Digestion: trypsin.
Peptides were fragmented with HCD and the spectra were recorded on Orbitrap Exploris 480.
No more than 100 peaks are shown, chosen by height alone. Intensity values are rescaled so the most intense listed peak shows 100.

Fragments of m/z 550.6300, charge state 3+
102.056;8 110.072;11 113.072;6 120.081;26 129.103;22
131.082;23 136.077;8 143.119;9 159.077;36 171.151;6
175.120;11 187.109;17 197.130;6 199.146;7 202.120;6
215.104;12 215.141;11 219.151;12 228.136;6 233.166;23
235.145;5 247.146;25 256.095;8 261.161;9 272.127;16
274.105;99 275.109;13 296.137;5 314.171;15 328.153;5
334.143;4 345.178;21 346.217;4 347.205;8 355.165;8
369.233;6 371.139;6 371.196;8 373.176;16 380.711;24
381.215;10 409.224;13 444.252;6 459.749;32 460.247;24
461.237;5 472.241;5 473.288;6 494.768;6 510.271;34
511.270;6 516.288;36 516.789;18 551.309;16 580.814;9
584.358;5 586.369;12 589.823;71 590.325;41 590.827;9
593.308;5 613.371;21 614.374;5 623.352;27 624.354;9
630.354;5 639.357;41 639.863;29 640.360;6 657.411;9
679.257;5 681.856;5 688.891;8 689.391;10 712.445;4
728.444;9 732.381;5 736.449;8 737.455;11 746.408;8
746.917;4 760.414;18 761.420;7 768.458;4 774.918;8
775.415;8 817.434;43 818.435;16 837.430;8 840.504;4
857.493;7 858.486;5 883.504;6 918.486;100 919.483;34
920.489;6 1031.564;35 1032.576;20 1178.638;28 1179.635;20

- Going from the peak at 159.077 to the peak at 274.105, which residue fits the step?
  Gap 115.028: aspartate (D), residue mass 115.027.

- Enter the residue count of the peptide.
  A total of 15 residues.

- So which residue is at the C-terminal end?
  Arginine, symbol R.

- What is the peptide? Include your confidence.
  TGDVVFITGHIYTAR - 0.99

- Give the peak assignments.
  {"918.486": "y8+", "274.105": "b3+", "589.823": "y10++", "817.434": "y7+", "590.325": "y10++ M+1", "639.357": "y11++", "516.288": "y9++", "159.077": "b2+", "1031.564": "y9+", "919.483": "y8+ M+1", "510.271": "y4+", "459.749": "y8++", "639.863": "y11++ M+1", "1178.638": "y10+", "623.352": "y5+", "120.081": "imm. F", "247.146": "VF internal", "380.711": "y6++", "460.247": "y8++ M+1", "131.082": "a2+", "233.166": "FI-CO internal", "345.178": "a4+", "1179.635": "y10+ M+1", "1032.576": "y9+ M+1", "516.789": "y9++ M+1", "760.414": "y6+", "187.109": "DV-CO internal", "818.435": "y7+ M+1", "272.127": "GDV internal", "373.176": "b4+", "314.171": "DVV internal", "409.224": "y7++", "275.109": "b3+ M+1", "215.104": "DV internal", "219.151": "VF-CO internal", "175.120": "y1+", "215.141": "IT internal", "110.072": "imm. H", "381.215": "y6++ M+1", "689.391": "y12++ M+1", "580.814": "y10-H2O++", "624.354": "y5+ M+1", "590.827": "y10++ M+2", "261.161": "FI internal", "775.415": "y14++ M+1", "347.205": "y3+", "746.408": "y13++", "688.891": "y12++", "136.077": "imm. Y", "774.918": "y14++", "371.196": "GDVV internal", "256.095": "b3-H2O+", "355.165": "b4-H2O+", "199.146": "VV internal", "761.420": "y6+ M+1", "640.360": "y11++ M+2", "511.270": "y4+ M+1", "171.151": "VV-CO internal", "197.130": "IT-H2O internal", "920.489": "y8+ M+2", "296.137": "TGH internal", "472.241": "b5+", "630.354": "y11-H2O++", "346.217": "VVF internal", "746.917": "y13++ M+1"}